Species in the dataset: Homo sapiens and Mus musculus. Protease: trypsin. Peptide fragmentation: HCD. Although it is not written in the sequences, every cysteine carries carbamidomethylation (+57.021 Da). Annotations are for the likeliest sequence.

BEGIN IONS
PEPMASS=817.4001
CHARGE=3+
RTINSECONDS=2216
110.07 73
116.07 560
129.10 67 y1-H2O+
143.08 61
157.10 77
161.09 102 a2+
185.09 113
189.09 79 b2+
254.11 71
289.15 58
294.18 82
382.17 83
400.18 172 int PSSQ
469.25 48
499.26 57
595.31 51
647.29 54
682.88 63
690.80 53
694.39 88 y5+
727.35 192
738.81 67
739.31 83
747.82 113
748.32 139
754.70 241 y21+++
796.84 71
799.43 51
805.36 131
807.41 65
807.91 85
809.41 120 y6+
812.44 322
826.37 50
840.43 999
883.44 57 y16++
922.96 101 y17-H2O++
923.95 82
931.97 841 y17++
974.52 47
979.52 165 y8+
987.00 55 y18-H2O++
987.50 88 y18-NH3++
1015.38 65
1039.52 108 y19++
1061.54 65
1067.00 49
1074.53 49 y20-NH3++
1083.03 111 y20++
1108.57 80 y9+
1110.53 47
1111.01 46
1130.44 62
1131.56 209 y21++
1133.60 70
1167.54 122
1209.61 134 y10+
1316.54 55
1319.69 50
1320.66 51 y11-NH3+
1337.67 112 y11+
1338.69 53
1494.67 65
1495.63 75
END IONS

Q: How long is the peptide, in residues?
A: 23 residues.

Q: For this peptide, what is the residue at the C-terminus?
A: Lysine (K)

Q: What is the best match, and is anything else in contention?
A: STPSSQPSANGVQTEGLDYDRLK
Probability correct: 0.99
Also possible: none found
Another precursor seems to contribute: RLNDNGGLPPVSVDTEESHDSNP (3+, m/z 817.04): y1+ 116.07, b4+ 499.26, b7+ 727.35, b8+ 840.43, b11+ 1133.60